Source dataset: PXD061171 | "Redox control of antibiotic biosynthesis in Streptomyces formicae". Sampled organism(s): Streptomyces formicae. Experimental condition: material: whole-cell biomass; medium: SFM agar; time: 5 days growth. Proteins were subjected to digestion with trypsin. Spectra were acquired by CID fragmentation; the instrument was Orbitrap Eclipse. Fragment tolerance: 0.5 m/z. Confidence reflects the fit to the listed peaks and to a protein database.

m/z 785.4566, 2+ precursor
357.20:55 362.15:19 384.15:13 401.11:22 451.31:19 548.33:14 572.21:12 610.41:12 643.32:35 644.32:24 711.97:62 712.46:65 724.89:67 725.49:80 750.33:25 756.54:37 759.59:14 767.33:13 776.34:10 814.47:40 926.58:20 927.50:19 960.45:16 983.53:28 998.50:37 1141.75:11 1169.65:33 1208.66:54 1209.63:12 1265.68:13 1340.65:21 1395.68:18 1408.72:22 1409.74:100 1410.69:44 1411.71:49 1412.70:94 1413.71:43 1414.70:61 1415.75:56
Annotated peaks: 401.11 y3+ | 644.32 y5+ | 814.47 y7+ | 927.50 y8+ | 998.50 y9+ | 1208.66 y11+ | 362.15 b1+ | 572.21 b3+ | 643.32 b4+ | 756.54 b5+ | 926.58 b7+ | 983.53 b8+ | 1169.65 b9+ | 1395.68 b11+ | 384.15 y3-NH3+ | 776.34 parent-H2O++ | 1209.63 y11+ M+1
Proposed peptide: [+304.2071]-GPIAIGIGWPER
Match confidence: confident
Other possibilities: none close
Modified residues: a TMTpro tag on the N-terminus
Calculated monoisotopic mass: 1568.9000 Da
Cleavages seen: 8 of 11
Protein: 1-deoxy-D-xylulose 5-phosphate reductoisomerase (dxr, A0A291QH61)
Protein's organism: Streptomyces formicae
Neutral mass: 1568.899 Da
Order not fixed by the main ion series: P2-I3, G6-I7, P10-E11